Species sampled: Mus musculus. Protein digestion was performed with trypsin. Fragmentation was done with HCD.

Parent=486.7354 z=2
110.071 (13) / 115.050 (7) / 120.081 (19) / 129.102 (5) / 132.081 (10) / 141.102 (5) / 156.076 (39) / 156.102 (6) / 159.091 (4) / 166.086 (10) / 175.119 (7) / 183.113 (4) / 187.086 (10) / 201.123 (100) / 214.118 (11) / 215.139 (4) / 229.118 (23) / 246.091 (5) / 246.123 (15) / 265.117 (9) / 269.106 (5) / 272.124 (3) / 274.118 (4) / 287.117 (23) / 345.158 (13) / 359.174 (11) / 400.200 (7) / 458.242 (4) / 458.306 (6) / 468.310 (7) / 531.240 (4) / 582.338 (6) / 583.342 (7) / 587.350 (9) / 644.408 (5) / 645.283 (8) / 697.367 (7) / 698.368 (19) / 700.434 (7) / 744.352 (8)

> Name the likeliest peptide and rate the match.
DIVNMLMH (prob. 0.99)

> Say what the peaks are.
110.07  imm. H
156.08  y1
201.12  a2
214.12  int. VN
229.12  b2
246.09  int. NM
269.11  y2-H2O
287.12  y2
345.16  int. VNM
359.17  int. NML
400.20  y3
458.24  int. IVNM
531.24  y4
645.28  y5
744.35  y6

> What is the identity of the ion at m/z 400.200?
m/z 400.200 is labelled y3, which refers to the last 3 residues (LMH), charge 1+.

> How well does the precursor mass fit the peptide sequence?
From the calculated m/z, 486.7357, an error of -0.6 ppm follows.

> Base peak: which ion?
The annotation at m/z 201.123 is a2, which stands for the first 2 residues (DI), charge 1+, minus CO.

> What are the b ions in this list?
b2.